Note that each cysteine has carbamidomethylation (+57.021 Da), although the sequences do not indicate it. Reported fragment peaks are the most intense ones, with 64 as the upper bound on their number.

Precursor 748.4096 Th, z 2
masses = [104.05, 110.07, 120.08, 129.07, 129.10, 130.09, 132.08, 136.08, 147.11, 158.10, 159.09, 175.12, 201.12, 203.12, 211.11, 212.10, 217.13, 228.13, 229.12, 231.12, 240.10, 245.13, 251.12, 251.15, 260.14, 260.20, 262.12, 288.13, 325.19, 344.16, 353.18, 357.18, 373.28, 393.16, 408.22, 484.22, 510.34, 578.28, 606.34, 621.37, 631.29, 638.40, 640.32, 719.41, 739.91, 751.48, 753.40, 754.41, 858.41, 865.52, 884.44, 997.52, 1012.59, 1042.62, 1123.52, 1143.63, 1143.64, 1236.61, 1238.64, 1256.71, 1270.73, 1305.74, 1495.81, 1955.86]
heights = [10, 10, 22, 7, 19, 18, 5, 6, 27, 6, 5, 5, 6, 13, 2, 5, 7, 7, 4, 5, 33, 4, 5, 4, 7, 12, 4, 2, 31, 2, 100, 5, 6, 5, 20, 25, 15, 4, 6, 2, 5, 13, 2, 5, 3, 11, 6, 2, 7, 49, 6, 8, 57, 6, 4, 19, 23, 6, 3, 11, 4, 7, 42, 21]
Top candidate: [-17.0265]-QQIMFNLQHLIK (secure)
Modifications: cyclisation to pyroglutamate on the N-terminus; Chemical formula: C69H110N18O17S; Calculated mass: 1494.8017 Da; Backbone bonds with an ion: 10 of 11; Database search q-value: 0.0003; Stretches of unproven order: Q1-Q2
Labelled peaks: Imm-M at 104.05, Imm-H at 110.07, Imm-F at 120.08, y_1-H2O+ at 129.10, y_1-NH3+ at 130.09, y_1+ at 147.11, a_2+ at 212.10, int(IM-CO) at 217.13, int(NL) at 228.13, b_2+ at 240.10, int(IM) at 245.13, int(HL) at 251.15, y_2+ at 260.20, int(FN) at 262.12, a_3+ at 325.19, b_3+ at 353.18, y_3+ at 373.28, int(MFN) at 393.16, b_4+ at 484.22, y_4+ at 510.34, y_5-NH3+ at 621.37, b_5+ at 631.29, y_5+ at 638.40, y_6+ at 751.48, b_7+ at 858.41, y_7+ at 865.52, y_8+ at 1012.59, b_9+ at 1123.52, y_9+ at 1143.63, b_10+ at 1236.61, y_10+ at 1256.71, parent+ at 1495.81

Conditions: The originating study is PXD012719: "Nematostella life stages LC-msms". The sample comes from Nematostella vectensis. Proteolysis: trypsin. Which instrument? Q Exactive. Note that fragments of known charge are reported as if singly charged.